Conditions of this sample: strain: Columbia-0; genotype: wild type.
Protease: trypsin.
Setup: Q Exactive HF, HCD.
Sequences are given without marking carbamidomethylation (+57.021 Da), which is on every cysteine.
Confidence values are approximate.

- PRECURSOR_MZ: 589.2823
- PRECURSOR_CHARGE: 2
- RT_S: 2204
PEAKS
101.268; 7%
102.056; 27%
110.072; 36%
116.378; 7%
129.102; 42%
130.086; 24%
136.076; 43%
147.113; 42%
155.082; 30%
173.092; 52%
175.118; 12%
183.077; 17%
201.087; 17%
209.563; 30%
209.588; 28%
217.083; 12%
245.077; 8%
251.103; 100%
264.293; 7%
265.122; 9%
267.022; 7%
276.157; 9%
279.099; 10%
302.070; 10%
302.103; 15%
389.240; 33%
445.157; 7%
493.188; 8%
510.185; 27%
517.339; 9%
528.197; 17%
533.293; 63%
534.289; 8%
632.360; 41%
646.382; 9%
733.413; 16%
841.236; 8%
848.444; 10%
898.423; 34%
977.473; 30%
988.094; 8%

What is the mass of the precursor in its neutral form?
1176.550 Da [(m/z − 1.00728) × 2].

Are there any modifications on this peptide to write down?
No.

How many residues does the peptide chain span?
The peptide is 11 residues long.

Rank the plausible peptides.
EAEDTVGESIK
Confidence in the match: firm

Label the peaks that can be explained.
533.293: y5
173.092: a2
147.113: y1
129.102: y1-H2O
632.360: y6
977.473: y9
102.056: a1
130.086: y1-NH3
201.087: b2
528.197: b5-H2O
183.077: b2-H2O
733.413: y7
848.444: y8
445.157: b4

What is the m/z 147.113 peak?
The peak at m/z 147.113 is the ion y1, which here means the last residue (K), charge 1+.